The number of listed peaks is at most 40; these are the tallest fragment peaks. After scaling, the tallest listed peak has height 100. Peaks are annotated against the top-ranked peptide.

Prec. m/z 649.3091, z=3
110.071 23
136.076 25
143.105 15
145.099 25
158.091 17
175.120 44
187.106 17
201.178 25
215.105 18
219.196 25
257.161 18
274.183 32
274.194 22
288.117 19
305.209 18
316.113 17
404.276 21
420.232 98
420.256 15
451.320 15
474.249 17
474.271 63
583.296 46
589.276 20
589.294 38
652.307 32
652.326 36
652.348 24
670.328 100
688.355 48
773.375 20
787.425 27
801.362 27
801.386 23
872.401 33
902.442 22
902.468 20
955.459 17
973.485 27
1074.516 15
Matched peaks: 175.120 = y1; 274.183 = y2; 474.271 = y4; 589.294 = y5; 688.355 = y6; 787.425 = y7; 902.468 = y8; 973.485 = y9; 1074.516 = y10; 420.232 = b1; 583.296 = b2; 670.328 = b3; 801.386 = b4; 872.401 = b5; 158.091 = y1-17; 257.161 = y2-17; 652.326 = b3-18; 955.459 = b6-18; 773.375 = a4; 288.117 = int TAD; 316.113 = int DAE; 136.076 = immonium Y; 305.209 = intact tag
Peptide matches:
  [iTRAQ8plex]-DYSMATADVVDAEVR	secure
Mods: an iTRAQ 8-plex tag on the N-terminus | Formula: C75[13C]7H132N21[15N]O30S | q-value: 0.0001 | Precursor neutral mass: 1944.905 Da

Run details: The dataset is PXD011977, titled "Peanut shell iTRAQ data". The origin of the sample is Arachis hypogaea. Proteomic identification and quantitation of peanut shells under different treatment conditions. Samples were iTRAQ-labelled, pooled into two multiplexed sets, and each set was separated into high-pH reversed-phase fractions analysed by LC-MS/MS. Cleaved with trypsin. The mass spectrometer was TripleTOF 5600.